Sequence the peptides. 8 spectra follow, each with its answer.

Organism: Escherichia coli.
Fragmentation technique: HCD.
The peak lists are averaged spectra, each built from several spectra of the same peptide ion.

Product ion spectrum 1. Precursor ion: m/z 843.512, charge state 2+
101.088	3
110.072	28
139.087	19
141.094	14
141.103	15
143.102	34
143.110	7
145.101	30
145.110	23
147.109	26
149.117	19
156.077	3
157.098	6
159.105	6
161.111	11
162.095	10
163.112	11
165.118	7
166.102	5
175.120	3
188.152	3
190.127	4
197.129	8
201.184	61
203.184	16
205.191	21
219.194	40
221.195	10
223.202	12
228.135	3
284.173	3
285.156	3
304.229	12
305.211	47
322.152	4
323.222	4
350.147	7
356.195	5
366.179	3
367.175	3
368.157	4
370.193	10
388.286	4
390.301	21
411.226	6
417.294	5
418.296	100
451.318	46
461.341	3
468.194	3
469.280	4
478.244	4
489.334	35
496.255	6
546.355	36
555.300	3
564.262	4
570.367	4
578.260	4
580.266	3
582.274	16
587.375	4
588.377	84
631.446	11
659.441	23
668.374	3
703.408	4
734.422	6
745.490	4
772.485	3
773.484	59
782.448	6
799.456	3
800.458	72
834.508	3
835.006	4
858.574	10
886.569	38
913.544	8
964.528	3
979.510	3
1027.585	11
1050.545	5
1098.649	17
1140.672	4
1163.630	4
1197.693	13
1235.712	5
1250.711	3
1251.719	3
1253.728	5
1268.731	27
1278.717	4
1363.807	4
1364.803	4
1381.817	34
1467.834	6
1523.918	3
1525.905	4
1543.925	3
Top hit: [iTRAQ8plex]-IAGINIPDHK[iTRAQ8plex] (99%)
Elemental formula: C62[13C]14H128N20[15N]2O20
Explained intensity: 54%
Fragment annotation: 418.296 b1; 588.377 y2; 800.458 y4; 773.484 b5; 305.211 whole tag; 451.318 y1; 886.569 b6; 546.355 b3; 489.334 b2; 110.072 imm(H); 1268.731 y9; 659.441 b4; 390.301 a1; 1098.649 b8; 1197.693 y8; 1027.585 y6; 631.446 a4; 858.574 a6; 913.544 y5; 350.147 int PDH; 782.448 y4-18; 356.195 int AGIN; 1235.712 b9; 835.006 precursor-17^2; 745.490 a5; 570.367 y2-18; 703.408 y3; 1140.672 y7; 228.135 int IN; 285.156 int GIN; 461.341 a2; 834.508 precursor-18^2; 1251.719 y9-18 iso1; 1250.711 y9-18

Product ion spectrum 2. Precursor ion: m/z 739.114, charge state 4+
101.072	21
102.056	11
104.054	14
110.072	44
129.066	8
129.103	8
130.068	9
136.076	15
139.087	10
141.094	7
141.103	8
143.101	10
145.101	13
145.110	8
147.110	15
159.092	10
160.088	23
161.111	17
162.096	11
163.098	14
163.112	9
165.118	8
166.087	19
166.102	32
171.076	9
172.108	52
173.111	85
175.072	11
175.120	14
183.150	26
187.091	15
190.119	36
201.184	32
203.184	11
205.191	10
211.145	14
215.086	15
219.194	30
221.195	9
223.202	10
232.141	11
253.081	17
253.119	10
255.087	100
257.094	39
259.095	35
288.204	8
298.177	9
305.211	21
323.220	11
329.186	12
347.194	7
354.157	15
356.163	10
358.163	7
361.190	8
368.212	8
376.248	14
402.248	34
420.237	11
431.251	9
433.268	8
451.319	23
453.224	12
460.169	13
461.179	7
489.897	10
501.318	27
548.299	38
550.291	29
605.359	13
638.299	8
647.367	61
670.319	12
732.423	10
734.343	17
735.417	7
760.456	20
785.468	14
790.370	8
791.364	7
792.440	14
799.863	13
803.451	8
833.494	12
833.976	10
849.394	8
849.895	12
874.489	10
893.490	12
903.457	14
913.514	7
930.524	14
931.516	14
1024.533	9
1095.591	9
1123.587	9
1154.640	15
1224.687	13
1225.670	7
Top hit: [iTRAQ8plex]-DAWDAMAHHQMVVDEQGNLVAVGR (99%)
Elemental formula: C119[13C]7H197N38[15N]O39S2
Explained intensity: 20%
Fragment annotation: 110.072 imm(H); 402.248 y4; 501.318 y5; 305.211 whole tag; 101.072 imm(Q); 734.343 b10^2; 785.468 y8; 175.120 y1; 104.054 imm(M); 799.863 b11^2; 849.895 b12^2 iso1; 670.319 b9^2; 102.056 imm(E); 232.141 y2; 420.237 b1; 159.092 imm(W); 489.897 b10^3; 1024.533 y10-18; 849.394 b12^2; 791.364 b11-17^2; 913.514 y9

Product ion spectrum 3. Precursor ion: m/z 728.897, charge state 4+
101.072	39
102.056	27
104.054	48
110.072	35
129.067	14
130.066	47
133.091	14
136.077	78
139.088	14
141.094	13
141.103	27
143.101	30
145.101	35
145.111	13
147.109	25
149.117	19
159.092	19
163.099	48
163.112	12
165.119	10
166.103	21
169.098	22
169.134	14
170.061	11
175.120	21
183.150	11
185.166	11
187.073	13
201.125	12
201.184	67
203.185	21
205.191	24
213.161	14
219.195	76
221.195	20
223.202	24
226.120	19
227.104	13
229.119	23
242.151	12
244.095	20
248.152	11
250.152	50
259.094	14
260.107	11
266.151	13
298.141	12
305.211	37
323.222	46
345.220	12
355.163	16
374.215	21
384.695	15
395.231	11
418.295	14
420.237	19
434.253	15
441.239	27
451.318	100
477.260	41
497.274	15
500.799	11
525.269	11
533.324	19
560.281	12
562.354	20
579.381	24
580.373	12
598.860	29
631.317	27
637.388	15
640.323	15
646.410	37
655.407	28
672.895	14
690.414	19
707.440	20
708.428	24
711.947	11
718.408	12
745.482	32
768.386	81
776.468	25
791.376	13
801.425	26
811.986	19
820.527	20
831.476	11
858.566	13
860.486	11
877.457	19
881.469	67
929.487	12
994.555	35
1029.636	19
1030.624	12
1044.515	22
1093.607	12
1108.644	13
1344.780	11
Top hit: [iTRAQ8plex]-GDYQIIVESMQPAGEGLLQQK[iTRAQ8plex] (99%)
Elemental formula: C114[13C]14H210N32[15N]2O40S
Explained intensity: 33%
Fragment annotation: 451.318 y1; 768.386 b4; 136.077 imm(Y); 881.469 b5; 104.054 imm(M); 477.260 b2; 101.072 imm(Q); 305.211 whole tag; 994.555 b6; 102.056 imm(E); 579.381 y2; 562.354 y2-17; 707.440 y3; 244.095 int GEG; 820.527 y4; 690.414 y3-17; 226.120 int PAG; 355.163 int PAGE; 640.323 b3; 672.895 y10^2; 1093.607 b7; 525.269 int PAGEGL; 1344.780 y10

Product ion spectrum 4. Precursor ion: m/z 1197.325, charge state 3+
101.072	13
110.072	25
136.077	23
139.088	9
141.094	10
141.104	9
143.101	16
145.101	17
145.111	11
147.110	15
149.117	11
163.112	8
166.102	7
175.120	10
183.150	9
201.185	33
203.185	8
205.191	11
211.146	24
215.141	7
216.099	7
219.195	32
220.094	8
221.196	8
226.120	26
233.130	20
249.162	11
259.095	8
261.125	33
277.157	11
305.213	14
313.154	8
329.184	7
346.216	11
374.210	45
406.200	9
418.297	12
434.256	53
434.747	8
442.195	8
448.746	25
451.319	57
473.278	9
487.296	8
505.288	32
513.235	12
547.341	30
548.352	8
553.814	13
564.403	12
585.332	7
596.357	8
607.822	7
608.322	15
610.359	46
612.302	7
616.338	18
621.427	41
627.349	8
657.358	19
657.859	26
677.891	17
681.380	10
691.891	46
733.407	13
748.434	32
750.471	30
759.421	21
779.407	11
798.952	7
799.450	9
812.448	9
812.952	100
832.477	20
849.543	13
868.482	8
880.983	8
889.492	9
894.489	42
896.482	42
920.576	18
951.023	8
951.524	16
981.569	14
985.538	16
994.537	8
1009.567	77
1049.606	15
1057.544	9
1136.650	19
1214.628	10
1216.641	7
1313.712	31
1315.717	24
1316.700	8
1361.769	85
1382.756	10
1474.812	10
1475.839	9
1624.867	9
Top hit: [iTRAQ8plex]-ELPDHLPLYLEYLSQLPQSEAVEGLK[iTRAQ8plex] (99%)
Elemental formula: C151[13C]14H261N37[15N]2O49
Explained intensity: 67%
Fragment annotation: 812.952 b11^2; 1361.769 y10; 1009.567 b6; 451.319 y1; 434.256 b1; 691.891 b9^2; 610.359 b8^2; 374.210 int PLY; 896.482 b5; 894.489 b12^2; 621.427 y3; 505.288 b6^2; 748.434 b10^2; 750.471 y4; 547.341 b2; 226.120 int PQ; 110.072 imm(H); 448.746 b5^2; 211.146 int LP; 136.077 imm(Y); 759.421 b4; 1136.650 y8; 920.576 y6; 616.338 int PLYLE; 951.524 b13^2 iso1; 985.538 b14-18^2; 1049.606 y7; 981.569 a6; 305.213 whole tag; 849.543 y5; 553.814 b7^2; 101.072 imm(Q); 513.235 int PQSEA; 564.403 y2; 277.157 int LY; 779.407 int PLYLEY; 249.162 int LY-28; 1382.756 b9; 681.380 y10^2; 183.150 int LP-28; 1624.867 b11; 406.200 int YLE; 442.195 int PQSE; 548.352 b2 iso1; 951.023 b13^2; 868.482 a5; 487.296 int LPLY; 313.154 int PQS; 994.537 b14^2; 216.099 int SQ; 329.184 int LSQ; 612.302 int PQSEAV

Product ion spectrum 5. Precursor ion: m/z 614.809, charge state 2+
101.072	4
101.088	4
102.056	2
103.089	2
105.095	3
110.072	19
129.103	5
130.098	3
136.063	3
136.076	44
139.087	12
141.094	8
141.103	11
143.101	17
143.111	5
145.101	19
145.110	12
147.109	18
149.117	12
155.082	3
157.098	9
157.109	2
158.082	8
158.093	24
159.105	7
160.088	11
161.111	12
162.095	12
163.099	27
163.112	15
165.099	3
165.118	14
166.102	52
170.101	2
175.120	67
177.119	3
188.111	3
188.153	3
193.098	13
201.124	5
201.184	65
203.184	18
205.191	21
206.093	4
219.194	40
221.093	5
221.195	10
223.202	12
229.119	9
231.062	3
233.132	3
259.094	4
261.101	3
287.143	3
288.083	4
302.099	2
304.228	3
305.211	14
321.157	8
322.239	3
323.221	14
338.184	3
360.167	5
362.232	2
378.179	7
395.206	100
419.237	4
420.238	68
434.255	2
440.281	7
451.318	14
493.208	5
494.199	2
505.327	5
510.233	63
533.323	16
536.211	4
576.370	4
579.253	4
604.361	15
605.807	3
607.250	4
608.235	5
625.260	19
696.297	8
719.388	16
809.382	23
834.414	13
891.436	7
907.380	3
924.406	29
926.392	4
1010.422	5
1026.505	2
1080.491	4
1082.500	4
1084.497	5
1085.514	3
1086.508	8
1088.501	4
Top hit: [iTRAQ8plex]-DLAN[Deamidated]DGYR (99%)
Elemental formula: C45[13C]7H81N14[15N]O19
Explained intensity: 46%
Fragment annotation: 395.206 y3; 420.238 b1; 175.120 y1; 510.233 y4; 136.076 imm(Y); 158.093 y1-17; 809.382 y7; 625.260 y5; 533.323 b2; 719.388 b4; 604.361 b3; 305.211 whole tag; 193.098 int GY-28; 834.414 b5; 696.297 y6; 321.157 y2-17; 891.436 b6; 378.179 y3-17; 493.208 y4-17; 608.235 y5-17; 221.093 int GY; 505.327 a2; 288.083 int N[Deamidated]DG; 576.370 a3; 607.250 y5-18; 231.062 int N[Deamidated]D; 338.184 y2; 605.807 precursor-18^2; 302.099 int AN[Deamidated]D; 157.109 y1-18

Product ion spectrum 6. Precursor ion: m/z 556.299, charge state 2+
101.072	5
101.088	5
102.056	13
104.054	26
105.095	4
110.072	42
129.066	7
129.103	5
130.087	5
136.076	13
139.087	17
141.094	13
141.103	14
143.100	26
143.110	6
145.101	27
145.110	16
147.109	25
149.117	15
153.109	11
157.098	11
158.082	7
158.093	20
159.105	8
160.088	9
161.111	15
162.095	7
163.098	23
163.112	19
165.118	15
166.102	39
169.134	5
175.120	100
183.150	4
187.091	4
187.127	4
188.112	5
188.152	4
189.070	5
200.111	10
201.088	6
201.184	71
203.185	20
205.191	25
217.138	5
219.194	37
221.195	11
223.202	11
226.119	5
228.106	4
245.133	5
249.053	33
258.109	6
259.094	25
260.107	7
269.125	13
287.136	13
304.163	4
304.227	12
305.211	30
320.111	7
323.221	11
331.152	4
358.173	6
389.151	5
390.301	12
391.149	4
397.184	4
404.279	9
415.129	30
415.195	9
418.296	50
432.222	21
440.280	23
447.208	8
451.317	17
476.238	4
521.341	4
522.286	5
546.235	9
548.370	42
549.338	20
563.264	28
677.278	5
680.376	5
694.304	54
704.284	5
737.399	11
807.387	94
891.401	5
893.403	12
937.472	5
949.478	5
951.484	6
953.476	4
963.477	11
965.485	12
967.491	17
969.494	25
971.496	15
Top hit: [iTRAQ8plex]-IMMGAER (99%)
Elemental formula: C39[13C]7H82N13[15N]O13S2
Explained intensity: 30%
Fragment annotation: 175.120 y1; 694.304 y6; 418.296 b1; 305.211 whole tag; 563.264 y5; 104.054 imm(M); 432.222 y4; 158.093 y1-17; 549.338 b2; 102.056 imm(E); 287.136 y2-17; 390.301 a1; 737.399 b4; 415.195 y4-17; 546.235 y5-17; 320.111 int MMG; 260.107 int MGA; 258.109 int GAE; 358.173 y3-17; 677.278 y6-17; 937.472 b6; 389.151 int MGAE; 680.376 b3; 304.163 y2; 391.149 int MMGA; 521.341 a2

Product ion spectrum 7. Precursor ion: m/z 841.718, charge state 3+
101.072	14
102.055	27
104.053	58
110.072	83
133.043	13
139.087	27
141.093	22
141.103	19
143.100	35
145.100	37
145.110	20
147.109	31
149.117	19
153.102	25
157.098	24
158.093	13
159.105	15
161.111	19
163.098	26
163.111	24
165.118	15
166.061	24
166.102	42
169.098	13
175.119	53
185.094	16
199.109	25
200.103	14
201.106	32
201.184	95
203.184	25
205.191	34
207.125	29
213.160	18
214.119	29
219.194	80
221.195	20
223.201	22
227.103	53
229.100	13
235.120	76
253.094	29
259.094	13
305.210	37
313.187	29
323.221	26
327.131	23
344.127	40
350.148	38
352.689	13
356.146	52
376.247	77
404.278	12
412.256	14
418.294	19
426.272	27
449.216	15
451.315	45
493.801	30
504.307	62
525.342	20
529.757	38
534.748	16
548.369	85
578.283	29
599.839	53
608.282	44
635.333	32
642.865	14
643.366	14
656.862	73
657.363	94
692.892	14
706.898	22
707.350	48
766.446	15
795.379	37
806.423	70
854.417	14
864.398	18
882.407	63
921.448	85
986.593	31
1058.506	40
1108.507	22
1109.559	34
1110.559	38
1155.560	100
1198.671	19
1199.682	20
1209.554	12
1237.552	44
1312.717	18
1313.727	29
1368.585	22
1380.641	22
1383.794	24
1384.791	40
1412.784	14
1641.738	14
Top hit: [iTRAQ8plex]-AQMC[Carbamidomethyl]SPEEMPHDVVTMNSR (99%)
Elemental formula: C95[13C]7H167N30[15N]O35S4
Explained intensity: 37%
Fragment annotation: 1155.560 y10; 921.448 y8; 110.072 imm(H); 376.247 b1; 806.423 y7; 882.407 b5; 504.307 b2; 104.053 imm(M); 175.119 y1; 356.146 int PEE; 707.350 y6; 608.282 y5; 1237.552 b8; 1058.506 y9; 529.757 y9^2; 350.148 int PHD; 305.210 whole tag; 795.379 b4; 578.283 y10^2; 102.055 imm(E); 1108.507 b7; 1368.585 b9; 864.398 b5-18; 449.216 int PHDV; 854.417 a5; 101.072 imm(Q); 1641.738 y14; 133.043 imm(C(cam)); 158.093 y1-17; 1209.554 a8

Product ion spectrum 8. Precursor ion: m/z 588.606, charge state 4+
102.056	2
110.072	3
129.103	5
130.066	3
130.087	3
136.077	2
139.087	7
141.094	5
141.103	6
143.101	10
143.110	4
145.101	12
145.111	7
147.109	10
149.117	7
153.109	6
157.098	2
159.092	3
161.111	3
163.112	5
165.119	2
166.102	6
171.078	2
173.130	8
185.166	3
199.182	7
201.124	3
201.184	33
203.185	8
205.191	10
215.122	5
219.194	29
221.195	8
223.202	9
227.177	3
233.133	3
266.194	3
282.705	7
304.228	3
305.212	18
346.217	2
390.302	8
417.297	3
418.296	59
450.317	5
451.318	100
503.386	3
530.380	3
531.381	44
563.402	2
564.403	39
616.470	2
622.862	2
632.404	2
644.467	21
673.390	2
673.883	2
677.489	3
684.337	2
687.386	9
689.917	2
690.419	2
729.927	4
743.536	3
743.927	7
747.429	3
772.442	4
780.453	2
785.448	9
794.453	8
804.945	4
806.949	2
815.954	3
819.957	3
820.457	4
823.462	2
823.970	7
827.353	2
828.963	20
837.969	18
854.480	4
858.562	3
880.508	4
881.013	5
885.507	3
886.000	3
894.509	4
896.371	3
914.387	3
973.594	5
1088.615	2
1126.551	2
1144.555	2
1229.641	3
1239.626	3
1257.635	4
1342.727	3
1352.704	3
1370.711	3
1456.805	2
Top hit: [iTRAQ8plex]-ILLVDDDRELTSLLK[iTRAQ8plex] (99%)
Elemental formula: C91[13C]14H183N25[15N]2O32
Explained intensity: 58%
Fragment annotation: 451.318 y1; 418.296 b1; 531.381 b2; 564.403 y2; 644.467 b3; 828.963 b12-18^2; 305.212 whole tag; 837.969 b12^2; 785.448 b11-18^2; 687.386 b9^2; 390.302 a1; 794.453 b11^2; 173.130 int SL-28; 282.705 y2^2; 743.927 b10^2; 199.182 int LL-28; 973.594 b6; 804.945 y11^2; 894.509 b13^2; 854.480 y12^2; 503.386 a2; 886.000 b13-17^2; 227.177 int LL; 743.536 b4; 201.124 int SL; 885.507 b13-18^2; 677.489 y3; 747.429 y10^2; 858.562 b5; 690.419 y9^2 iso1; 622.862 b8^2; 102.056 imm(E); 632.404 y8^2; 689.917 y9^2; 1088.615 b7; 616.470 a3